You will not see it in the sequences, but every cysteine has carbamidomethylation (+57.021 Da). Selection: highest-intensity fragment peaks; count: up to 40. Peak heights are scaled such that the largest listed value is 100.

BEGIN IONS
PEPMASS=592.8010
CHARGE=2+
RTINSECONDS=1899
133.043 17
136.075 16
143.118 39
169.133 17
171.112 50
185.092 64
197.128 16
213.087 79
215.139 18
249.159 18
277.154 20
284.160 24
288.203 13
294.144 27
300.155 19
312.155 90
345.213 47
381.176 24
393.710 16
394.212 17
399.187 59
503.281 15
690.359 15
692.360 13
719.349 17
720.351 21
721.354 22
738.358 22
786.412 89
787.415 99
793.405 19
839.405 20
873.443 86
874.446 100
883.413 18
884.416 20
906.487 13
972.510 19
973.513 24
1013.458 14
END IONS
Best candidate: DPVSPWGTPTK (confidence 99%)
Chemical formula: C54H81N13O17 | Monoisotopic mass: 1183.5873 Da | Precursor error: +0.1 ppm | Matched intensity: 52% | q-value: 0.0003
Labelled peaks: 169.133 [internal-PV-CO], 185.092 [a2], 197.128 [internal-PV], 213.087 [b2], 284.160 [a3], 294.144 [b3-H2O], 300.155 [internal-TPT], 312.155 [b3], 345.213 [y3], 381.176 [b4-H2O], 393.710 [y7²⁺], 399.187 [b4], 503.281 [y5], 786.412 [y7], 873.443 [y8], 972.510 [y9]

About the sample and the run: Proteins were subjected to digestion with trypsin. Run on Orbitrap Fusion, fragmented with HCD.